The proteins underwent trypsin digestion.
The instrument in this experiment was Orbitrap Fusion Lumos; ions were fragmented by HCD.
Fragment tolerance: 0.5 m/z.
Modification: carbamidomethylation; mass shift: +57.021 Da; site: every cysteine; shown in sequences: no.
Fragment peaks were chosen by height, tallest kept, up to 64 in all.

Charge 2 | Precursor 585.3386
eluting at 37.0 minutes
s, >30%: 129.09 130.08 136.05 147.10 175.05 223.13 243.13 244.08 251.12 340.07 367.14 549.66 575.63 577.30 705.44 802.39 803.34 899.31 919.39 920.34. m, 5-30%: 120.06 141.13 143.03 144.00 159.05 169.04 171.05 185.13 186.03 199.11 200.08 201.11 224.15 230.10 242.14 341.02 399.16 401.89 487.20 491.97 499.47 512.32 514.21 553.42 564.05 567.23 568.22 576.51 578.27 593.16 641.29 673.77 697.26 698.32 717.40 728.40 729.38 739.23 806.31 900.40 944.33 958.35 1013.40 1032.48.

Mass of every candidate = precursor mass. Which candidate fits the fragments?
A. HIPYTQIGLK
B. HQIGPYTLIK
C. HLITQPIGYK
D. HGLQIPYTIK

Option C. The b and y ions that match come to 5 for A, 4 for B, 12 for C and 4 for D.

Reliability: very high, 99%
Explained peaks: y1-18 (129.09) | imm. Y (136.05) | y1 (147.10) | a2 (223.13) | b2 (251.12) | y3 (367.14) | y5 (577.30) | y5 iso1 (578.27) | b5 (593.16) | y6 (705.44) | y7 (806.31) | y8 (919.39) | y8 iso1 (920.34) | y9 (1032.48)